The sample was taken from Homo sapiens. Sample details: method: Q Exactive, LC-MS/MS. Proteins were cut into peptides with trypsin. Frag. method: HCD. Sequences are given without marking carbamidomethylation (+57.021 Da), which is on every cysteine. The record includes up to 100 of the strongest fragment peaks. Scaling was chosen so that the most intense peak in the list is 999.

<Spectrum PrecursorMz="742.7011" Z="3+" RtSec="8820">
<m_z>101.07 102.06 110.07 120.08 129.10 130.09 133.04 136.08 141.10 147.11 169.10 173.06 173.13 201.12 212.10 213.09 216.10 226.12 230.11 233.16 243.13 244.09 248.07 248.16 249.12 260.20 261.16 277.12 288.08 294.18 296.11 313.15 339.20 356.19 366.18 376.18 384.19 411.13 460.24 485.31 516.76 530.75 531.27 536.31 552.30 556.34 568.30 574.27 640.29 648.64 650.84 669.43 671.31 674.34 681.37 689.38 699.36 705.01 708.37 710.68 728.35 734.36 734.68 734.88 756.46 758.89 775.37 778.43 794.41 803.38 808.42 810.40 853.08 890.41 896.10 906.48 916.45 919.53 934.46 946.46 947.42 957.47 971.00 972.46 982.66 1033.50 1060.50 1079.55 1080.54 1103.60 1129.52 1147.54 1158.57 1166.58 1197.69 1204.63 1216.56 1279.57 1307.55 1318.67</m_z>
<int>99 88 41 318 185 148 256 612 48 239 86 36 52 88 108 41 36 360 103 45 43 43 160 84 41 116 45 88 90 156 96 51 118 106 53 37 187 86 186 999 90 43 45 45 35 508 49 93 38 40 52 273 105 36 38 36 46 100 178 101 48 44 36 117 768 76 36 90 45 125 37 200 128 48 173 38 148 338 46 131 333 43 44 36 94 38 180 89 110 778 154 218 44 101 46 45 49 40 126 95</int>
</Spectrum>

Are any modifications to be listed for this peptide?
Yes; deamidation on N2.

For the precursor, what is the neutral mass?
Taking the proton mass 1.00728 off the m/z and then multiplying by 3 gives 2225.081 Da.

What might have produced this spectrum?
GN[Deamidated]DQVRFELSCYSLAPQIK 0.99

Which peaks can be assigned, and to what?
485.31 [y(4)], 756.46 [y(7)], 136.08 [imm. Y], 556.34 [y(5)], 226.12 [int. PQ], 919.53 [y(8)], 947.42 [b(8)], 120.08 [imm. F], 669.43 [y(6)], 133.04 [imm. C(cam)], 147.11 [y(1)], 1147.54 [b(10)], 129.10 [y(1)-H2O], 1060.50 [b(9)], 248.07 [int. SC], 1129.52 [b(10)-H2O], 130.09 [y(1)-NH3], 339.20 [int. PQI], 260.20 [y(2)], 671.31 [b(6)], 101.07 [imm. Q], 574.27 [b(10)^2], 288.08 [b(3)], 1079.55 [y(9)], 201.12 [int. LS], 277.12 [int. FE], 102.06 [imm. E], 411.13 [int. SCY], 169.10 [int. AP], 173.13 [int. LS-CO], 141.10 [int. AP-CO], 243.13 [int. EL], 244.09 [int. DQ], 530.75 [b(9)^2], 249.12 [int. FE-CO], 173.06 [b(2)], 216.10 [int. DQ-CO]

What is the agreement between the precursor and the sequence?
Calc. m/z 742.7002, error +1.3 ppm.